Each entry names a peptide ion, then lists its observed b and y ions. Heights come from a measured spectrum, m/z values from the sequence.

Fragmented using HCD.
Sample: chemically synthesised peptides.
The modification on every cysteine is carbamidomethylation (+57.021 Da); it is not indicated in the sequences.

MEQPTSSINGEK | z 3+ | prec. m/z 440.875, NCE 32
ion 147.113: 57 y1
ion 261.090: 33 b2
ion 333.177: 45 y3
ion 389.149: 26 b3
ion 447.220: 100 y4
ion 560.304: 44 y5
ion 734.368: 21 y7

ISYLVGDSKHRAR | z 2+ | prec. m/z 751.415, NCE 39
ion 175.119: 100 y1
ion 201.123: 18 b2
ion 246.156: 11 y2
ion 364.187: 61 b3
ion 377.725: 93 y6++
ion 463.749: 15 y8++
ion 477.271: 10 b4
ion 513.284: 13 y9++
ion 569.826: 16 y10++
ion 651.357: 18 y11++
ion 694.873: 23 y12++
ion 754.443: 33 y6
ion 869.470: 14 y7
ion 926.492: 21 y8
ion 1025.560: 17 y9

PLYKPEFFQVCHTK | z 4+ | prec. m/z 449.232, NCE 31
ion 147.113: 17 y1
ion 193.113: 3 y3++
ion 211.144: 52 b2
ion 248.160: 39 y2
ion 273.129: 10 y4++
ion 322.663: 9 y5++
ion 364.703: 3 b6++
ion 374.207: 9 b3
ion 385.219: 44 y3
ion 431.541: 4 y10+++
ion 438.237: 28 b7++
ion 460.226: 14 y7++
ion 511.771: 37 b8++
ion 533.761: 9 y8++
ion 545.250: 100 y4
ion 575.800: 12 b9++
ion 644.318: 62 y5
ion 646.808: 55 y10++
ion 710.856: 22 y11++
ion 772.377: 28 y6
ion 792.387: 3 y12++
ion 875.466: 19 b7
ion 919.445: 18 y7
ion 1022.535: 10 b8
ion 1066.514: 14 y8
ion 1195.556: 5 y9
ion 1292.609: 9 y10

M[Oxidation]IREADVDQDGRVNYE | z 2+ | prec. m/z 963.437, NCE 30
ion 261.127: 3 b2
ion 311.124: 7 y2
ion 417.228: 3 b3
ion 425.167: 6 y3
ion 546.270: 4 b4
ion 680.336: 3 y5
ion 701.823: 7 b12++
ion 732.334: 34 b6
ion 737.358: 100 y6
ion 831.403: 4 b7
ion 833.377: 4 y14++
ion 852.385: 6 y7
ion 889.910: 13 b15++
ion 889.919: 13 y15++
ion 946.430: 40 b8
ion 980.443: 51 y8
ion 1095.470: 8 y9
ion 1189.515: 27 b10
ion 1194.539: 38 y10
ion 1309.566: 7 y11
ion 1380.603: 4 y12
ion 1509.645: 4 y13

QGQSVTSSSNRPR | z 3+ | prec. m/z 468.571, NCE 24
ion 186.087: 5 b2
ion 358.694: 4 y6++
ion 402.210: 15 y7++
ion 452.733: 100 y8++
ion 502.268: 26 y9++
ion 545.784: 58 y10++
ion 601.294: 2 b6
ion 609.813: 12 y11++
ion 638.324: 17 y12++

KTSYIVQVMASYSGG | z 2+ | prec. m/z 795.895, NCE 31
ion 133.061: 28 y2
ion 220.093: 100 y3
ion 230.150: 7 b2
ion 383.156: 25 y4
ion 410.732: 11 b7++
ion 460.266: 36 b8++
ion 470.188: 17 y5
ion 480.245: 10 b4
ion 525.786: 10 b9++
ion 541.225: 17 y6
ion 561.305: 6 b10++
ion 593.329: 45 b5
ion 672.266: 22 y7
ion 692.398: 57 b6
ion 771.334: 7 y8
ion 820.456: 57 b7
ion 919.525: 94 b8
ion 1050.565: 35 b9
ion 1121.602: 28 b10
ion 1208.634: 21 b11

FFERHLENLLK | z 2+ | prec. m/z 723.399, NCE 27
ion 147.113: 20 y1
ion 260.197: 22 y2
ion 295.144: 3 b2
ion 359.177: 1 b5++
ion 373.281: 5 y3
ion 415.719: 2 b6++
ion 424.187: 1 b3
ion 480.240: 5 b7++
ion 487.324: 12 y4
ion 511.809: 6 y8++
ion 537.262: 75 b8++
ion 576.330: 2 y9++
ion 593.804: 100 b9++
ion 616.366: 5 y5
ion 649.864: 3 y10++
ion 650.346: 33 b10++
ion 717.347: 5 b5
ion 830.431: 7 b6
ion 866.509: 4 y7
ion 959.473: 12 b7
ion 1022.611: 1 y8
ion 1073.516: 8 b8
ion 1151.653: 2 y9
ion 1186.600: 16 b9
ion 1299.684: 14 b10

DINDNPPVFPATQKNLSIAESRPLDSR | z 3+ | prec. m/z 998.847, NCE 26
ion 175.119: 2 y1
ion 229.118: 15 b2
ion 262.151: 99 y2
ion 343.161: 14 b3
ion 377.178: 1 y3
ion 415.728: 5 y7++
ion 458.188: 17 b4
ion 480.249: 1 y8++
ion 515.767: 3 y9++
ion 572.231: 23 b5
ion 587.315: 3 y5
ion 615.826: 3 y11++
ion 669.284: 10 b6
ion 729.389: 3 y13++
ion 766.337: 1 b7
ion 769.386: 1 b14++
ion 793.436: 3 y14++
ion 830.448: 3 y7
ion 857.466: 1 y15++
ion 865.405: 4 b8
ion 907.990: 4 y16++
ion 943.508: 3 y17++
ion 992.035: 64 y18++
ion 1012.473: 3 b9
ion 1065.569: 35 y19++
ion 1115.103: 5 y20++
ion 1163.629: 72 y21++
ion 1204.614: 3 b22++
ion 1212.156: 100 y22++
ion 1253.140: 2 b23++
ion 1269.177: 13 y23++
ion 1326.691: 7 y24++
ion 1367.196: 11 b25++
ion 1383.712: 2 y25++

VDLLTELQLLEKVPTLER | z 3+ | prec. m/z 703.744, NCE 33
ion 175.119: 12 y1
ion 215.103: 36 b2
ion 308.177: 9 y5++
ion 328.187: 53 b3
ion 615.346: 73 y5
ion 663.393: 9 y11++
ion 698.408: 7 b12++
ion 714.414: 17 y6
ion 719.935: 20 y12++
ion 784.445: 32 b7
ion 784.456: 32 y13++
ion 834.980: 100 y14++
ion 842.509: 19 y7
ion 891.522: 45 y15++
ion 948.064: 20 y16++
ion 971.552: 26 y8
ion 1005.578: 24 y17++
ion 1084.636: 23 y9
ion 1197.720: 12 y10
ion 1325.779: 7 y11

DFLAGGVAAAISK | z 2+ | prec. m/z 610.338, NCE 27
ion 147.113: 1 y1
ion 234.145: 11 y2
ion 263.103: 90 b2
ion 347.229: 5 y3
ion 376.187: 57 b3
ion 418.266: 6 y4
ion 422.748: 1 y10++
ion 447.224: 14 b4
ion 479.290: 8 y11++
ion 489.303: 7 y5
ion 504.245: 4 b5
ion 552.824: 1 y12++
ion 560.340: 21 y6
ion 561.267: 3 b6
ion 659.409: 7 y7
ion 716.430: 19 y8
ion 731.372: 2 b8
ion 773.452: 100 y9
ion 802.409: 1 b9
ion 844.489: 96 y10
ion 873.446: 2 b10
ion 957.573: 22 y11
ion 986.531: 1 b11

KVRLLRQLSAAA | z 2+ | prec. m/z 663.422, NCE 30
ion 161.092: 45 y2
ion 228.171: 7 b2
ion 232.129: 7 y3
ion 319.161: 7 y4
ion 383.774: 25 b6++
ion 384.272: 51 b3
ion 447.803: 29 b7++
ion 497.356: 5 b4
ion 504.345: 20 b8++
ion 547.861: 29 b9++
ion 549.841: 38 y10++
ion 560.304: 5 y6
ion 583.380: 50 b10++
ion 599.375: 32 y11++
ion 618.899: 100 b11++
ion 716.405: 12 y7
ion 766.541: 17 b6
ion 829.489: 17 y8
ion 942.573: 50 y9

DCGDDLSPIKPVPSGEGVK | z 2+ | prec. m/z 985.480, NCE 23
ion 147.113: 6 y1
ion 303.203: 9 y3
ion 448.113: 3 b4
ion 563.140: 13 b5
ion 604.356: 5 y12++
ion 647.872: 7 y13++
ion 673.352: 38 y7
ion 676.224: 14 b6
ion 704.414: 32 y14++
ion 761.927: 31 y15++
ion 763.256: 30 b7
ion 847.952: 11 y17++
ion 862.893: 6 b17++
ion 869.473: 50 y9
ion 912.428: 9 b18++
ion 927.967: 100 y18++
ion 973.393: 15 b9
ion 997.568: 18 y10
ion 1101.488: 10 b10
ion 1207.704: 57 y12
ion 1294.737: 20 y13
ion 1297.609: 29 b12
ion 1407.821: 10 y14
ion 1481.694: 4 b14
ion 1667.758: 13 b16
ion 1823.848: 8 b18

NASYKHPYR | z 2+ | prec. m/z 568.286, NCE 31
ion 175.119: 31 y1
ion 186.087: 39 b2
ion 273.119: 13 b3
ion 286.651: 6 y4++
ion 338.182: 4 y2
ion 350.698: 5 y5++
ion 432.230: 9 y6++
ion 435.235: 86 y3
ion 436.183: 3 b4
ion 475.746: 43 y7++
ion 481.230: 1 b8++
ion 511.264: 24 y8++
ion 564.278: 3 b5
ion 572.294: 100 y4
ion 700.389: 39 y5
ion 798.389: 1 b7
ion 863.452: 33 y6
ion 950.484: 49 y7
ion 961.453: 2 b8
ion 1021.521: 3 y8